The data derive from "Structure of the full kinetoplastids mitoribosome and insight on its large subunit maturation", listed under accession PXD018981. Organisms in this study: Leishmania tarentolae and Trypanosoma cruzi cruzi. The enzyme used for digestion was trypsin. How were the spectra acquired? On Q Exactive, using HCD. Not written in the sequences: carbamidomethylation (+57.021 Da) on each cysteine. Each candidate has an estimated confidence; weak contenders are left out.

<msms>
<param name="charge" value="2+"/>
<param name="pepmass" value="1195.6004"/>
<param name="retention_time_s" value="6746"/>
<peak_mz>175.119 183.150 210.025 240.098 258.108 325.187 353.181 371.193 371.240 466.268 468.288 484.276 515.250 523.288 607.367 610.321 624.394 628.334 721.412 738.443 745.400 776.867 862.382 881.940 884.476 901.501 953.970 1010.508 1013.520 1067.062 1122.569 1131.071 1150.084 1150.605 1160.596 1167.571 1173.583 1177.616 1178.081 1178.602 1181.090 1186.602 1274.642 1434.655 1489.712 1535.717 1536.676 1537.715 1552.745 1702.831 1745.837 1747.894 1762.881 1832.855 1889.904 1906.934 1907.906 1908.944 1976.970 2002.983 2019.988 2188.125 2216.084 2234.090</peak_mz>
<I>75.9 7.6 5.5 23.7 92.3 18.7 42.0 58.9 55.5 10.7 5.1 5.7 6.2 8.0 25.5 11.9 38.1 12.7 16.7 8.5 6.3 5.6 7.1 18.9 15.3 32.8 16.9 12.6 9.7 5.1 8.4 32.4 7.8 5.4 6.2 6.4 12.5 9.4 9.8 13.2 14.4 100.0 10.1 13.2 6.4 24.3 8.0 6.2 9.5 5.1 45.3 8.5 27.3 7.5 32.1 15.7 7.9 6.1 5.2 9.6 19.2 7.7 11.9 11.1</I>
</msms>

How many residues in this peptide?
20 amino acid residues.

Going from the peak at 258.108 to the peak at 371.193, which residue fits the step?
The gap comes to 113.085. The residue that fits is leucine or isoleucine (L/I), residue mass 113.084.

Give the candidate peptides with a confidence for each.
EQIIGSPITCNFEYNPRPVR, 99%

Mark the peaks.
{"175.119": "y(1)", "240.098": "b(2)-H2O", "258.108": "b(2)", "353.181": "b(3)-H2O", "371.193": "b(3)", "371.240": "y(3)", "466.268": "b(4)-H2O", "484.276": "b(4)", "523.288": "b(5)-H2O", "607.367": "y(5)-NH3", "610.321": "b(6)-H2O", "624.394": "y(5)", "628.334": "b(6)", "721.412": "y(6)-NH3", "738.443": "y(6)", "776.867": "y(12)²⁺", "881.940": "y(14)²⁺", "884.476": "y(7)-NH3", "901.501": "y(7)", "953.970": "y(16)²⁺", "1010.508": "y(17)²⁺", "1013.520": "y(8)-NH3", "1067.062": "y(18)²⁺", "1122.569": "y(19)-NH3²⁺", "1131.071": "y(19)²⁺", "1160.596": "y(9)-NH3", "1177.616": "y(9)", "1186.602": "precursor-H2O²⁺", "1274.642": "y(10)-NH3", "1434.655": "y(11)-NH3", "1489.712": "b(13)", "1535.717": "y(12)-NH3", "1552.745": "y(12)", "1745.837": "y(14)-NH3", "1762.881": "y(14)", "1832.855": "y(15)-NH3", "1889.904": "y(16)-NH3", "1906.934": "y(16)", "2002.983": "y(17)-NH3", "2019.988": "b(17)", "2216.084": "b(19)"}

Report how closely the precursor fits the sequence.
The m/z calculates to 1195.5997, so the error is +0.6 ppm.

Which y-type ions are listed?
y1, y3, y5, y6, y7, y9, y12, y14, y16, y17, y18 and y19.

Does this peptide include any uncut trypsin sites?
There are none.

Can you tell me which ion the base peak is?
The identity of the m/z 1186.602 peak is precursor-H2O²⁺: the whole peptide after loss of water.